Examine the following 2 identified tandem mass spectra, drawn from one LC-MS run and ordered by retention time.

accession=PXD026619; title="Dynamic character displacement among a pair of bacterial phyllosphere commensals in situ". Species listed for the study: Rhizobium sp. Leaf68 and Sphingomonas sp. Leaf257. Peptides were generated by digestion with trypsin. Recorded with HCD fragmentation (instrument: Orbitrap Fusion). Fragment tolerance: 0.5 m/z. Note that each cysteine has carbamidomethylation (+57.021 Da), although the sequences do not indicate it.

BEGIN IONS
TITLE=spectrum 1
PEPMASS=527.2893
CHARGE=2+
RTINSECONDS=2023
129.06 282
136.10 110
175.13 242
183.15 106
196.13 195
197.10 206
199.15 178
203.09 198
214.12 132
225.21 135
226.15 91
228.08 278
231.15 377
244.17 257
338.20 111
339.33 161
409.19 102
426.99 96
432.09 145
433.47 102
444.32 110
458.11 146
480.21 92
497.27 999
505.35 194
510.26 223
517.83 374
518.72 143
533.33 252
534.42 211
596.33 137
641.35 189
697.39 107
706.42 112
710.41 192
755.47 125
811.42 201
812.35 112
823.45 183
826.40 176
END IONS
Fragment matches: 175.13 (y1), 497.27 (y5), 596.33 (y6), 710.41 (y7), 823.45 (y8), 231.15 (b2), 458.11 (b4), 228.08 (y2-H2O), 480.21 (y5-NH3), 203.09 (a2), 517.83 (p-H2O 2+)
Suggested sequence: TELNVPPGAR
Assignment confidence: 0.90

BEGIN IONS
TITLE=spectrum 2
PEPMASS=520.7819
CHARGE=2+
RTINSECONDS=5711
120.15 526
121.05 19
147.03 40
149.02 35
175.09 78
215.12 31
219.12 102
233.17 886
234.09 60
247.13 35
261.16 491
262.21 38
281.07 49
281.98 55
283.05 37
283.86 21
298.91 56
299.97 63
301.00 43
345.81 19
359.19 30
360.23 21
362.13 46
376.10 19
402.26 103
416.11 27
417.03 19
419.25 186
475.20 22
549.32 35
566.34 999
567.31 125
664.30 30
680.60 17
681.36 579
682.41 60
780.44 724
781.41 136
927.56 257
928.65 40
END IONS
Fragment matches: 175.09 (y1), 419.25 (y3), 566.34 (y4), 681.36 (y5), 780.44 (y6), 927.56 (y7), 261.16 (b2), 360.23 (b3), 475.20 (b4), 402.26 (y3-NH3), 549.32 (y4-NH3), 664.30 (y5-NH3), 233.17 (a2), 120.15 (F immonium), 567.31 (y4 isotope), 682.41 (y5 isotope), 781.41 (y6 isotope), 928.65 (y7 isotope)
Suggested sequence: IFVDFPFR
Assignment confidence: 0.98